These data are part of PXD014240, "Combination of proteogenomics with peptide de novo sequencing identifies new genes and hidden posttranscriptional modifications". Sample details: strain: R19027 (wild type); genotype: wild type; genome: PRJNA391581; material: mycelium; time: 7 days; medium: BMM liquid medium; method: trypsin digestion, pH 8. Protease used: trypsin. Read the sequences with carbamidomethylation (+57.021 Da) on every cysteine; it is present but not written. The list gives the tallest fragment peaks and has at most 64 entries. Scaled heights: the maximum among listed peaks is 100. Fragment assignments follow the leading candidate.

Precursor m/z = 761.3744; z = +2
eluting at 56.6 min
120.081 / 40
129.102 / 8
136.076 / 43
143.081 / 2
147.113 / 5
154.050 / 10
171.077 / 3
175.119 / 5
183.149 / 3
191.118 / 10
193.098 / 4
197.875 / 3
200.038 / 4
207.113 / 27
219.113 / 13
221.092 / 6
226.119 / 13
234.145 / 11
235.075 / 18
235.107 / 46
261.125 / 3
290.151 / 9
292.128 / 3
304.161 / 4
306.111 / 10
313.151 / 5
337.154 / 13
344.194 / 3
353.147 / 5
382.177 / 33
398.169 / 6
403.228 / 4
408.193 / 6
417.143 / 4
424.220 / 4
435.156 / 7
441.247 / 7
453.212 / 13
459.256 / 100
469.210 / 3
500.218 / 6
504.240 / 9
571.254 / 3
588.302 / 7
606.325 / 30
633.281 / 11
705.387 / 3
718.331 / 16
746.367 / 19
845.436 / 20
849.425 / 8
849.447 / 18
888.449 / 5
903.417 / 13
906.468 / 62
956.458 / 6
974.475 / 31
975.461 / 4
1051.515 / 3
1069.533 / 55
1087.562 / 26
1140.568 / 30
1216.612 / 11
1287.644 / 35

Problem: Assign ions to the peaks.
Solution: 147.11 [y1], 234.15 [y2], 459.26 [y4], 606.33 [y5], 705.39 [y6], 849.45 [y8], 906.47 [y9], 1069.53 [y10], 1140.57 [y11], 1287.64 [y12], 235.11 [b2], 382.18 [b3], 453.21 [b4], 129.10 [y1-18], 344.19 [y3-18], 441.25 [y4-18], 1051.52 [y10-18], 207.11 [a2], 191.12 [internal-AF-28], 193.10 [internal-YG-28], 219.11 [internal-AF], 221.09 [internal-YG], 226.12 [internal-PQ], 290.15 [internal-AFA], 292.13 [internal-AYG], 313.15 [internal-PQS], 120.08 [immonium F], 136.08 [immonium Y]

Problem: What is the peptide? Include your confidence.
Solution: YAFAYGSGVFPQSK (0.99)

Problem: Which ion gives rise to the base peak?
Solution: Identity of m/z 459.256: y4 - the last 4 residues (PQSK), charge 1+.

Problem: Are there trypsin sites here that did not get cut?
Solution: No missed sites.

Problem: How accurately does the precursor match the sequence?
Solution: Expected m/z 761.3723; deviation +2.8 ppm.

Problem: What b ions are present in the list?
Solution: b2, b3 and b4.